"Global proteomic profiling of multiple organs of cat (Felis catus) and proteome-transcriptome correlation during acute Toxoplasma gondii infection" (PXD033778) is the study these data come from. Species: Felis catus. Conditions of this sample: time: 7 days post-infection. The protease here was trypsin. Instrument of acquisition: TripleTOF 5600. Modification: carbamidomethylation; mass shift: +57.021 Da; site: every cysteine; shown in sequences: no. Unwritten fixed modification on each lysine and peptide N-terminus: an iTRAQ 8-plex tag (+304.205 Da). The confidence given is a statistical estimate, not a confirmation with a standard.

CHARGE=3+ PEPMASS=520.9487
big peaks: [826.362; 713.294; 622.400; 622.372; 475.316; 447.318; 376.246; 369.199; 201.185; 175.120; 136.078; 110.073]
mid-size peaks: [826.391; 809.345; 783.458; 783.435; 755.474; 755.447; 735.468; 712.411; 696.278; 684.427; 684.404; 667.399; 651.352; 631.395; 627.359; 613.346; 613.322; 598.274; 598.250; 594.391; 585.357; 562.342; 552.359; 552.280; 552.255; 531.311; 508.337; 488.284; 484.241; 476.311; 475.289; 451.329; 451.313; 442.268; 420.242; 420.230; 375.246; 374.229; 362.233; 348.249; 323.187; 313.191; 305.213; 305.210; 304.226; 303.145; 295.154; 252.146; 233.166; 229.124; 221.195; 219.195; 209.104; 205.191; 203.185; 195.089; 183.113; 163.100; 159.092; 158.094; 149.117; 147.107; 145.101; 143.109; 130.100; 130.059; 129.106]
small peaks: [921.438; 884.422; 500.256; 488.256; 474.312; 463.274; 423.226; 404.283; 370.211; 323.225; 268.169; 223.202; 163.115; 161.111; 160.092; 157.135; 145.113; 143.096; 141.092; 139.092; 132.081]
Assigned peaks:
ion	m/z
y1	175.120
y3	369.199
y5	598.274
y6	713.294
y7	826.391
b1	376.246
b2	475.316
b4	735.468
y1-17	158.094
y2-17	295.154
y6-17	696.278
y7-17	809.345
y8-18	921.438
a1	348.249
a2	447.318
a3	594.391
imm(H)	110.073
tag ion	305.213
Call: AVFILDNDGHR (confidence 99%)
Monoisotopic mass: 1559.8363 Da
Precursor error: -7.7 ppm
Intensity explained: 38%
Source protein: Coatomer subunit zeta (COPZ2, A0ABI8AJ39)
Location: 48-58
Species: Felis catus
Order not shown by the fragments: F3-I4, N7-D8, G9-H10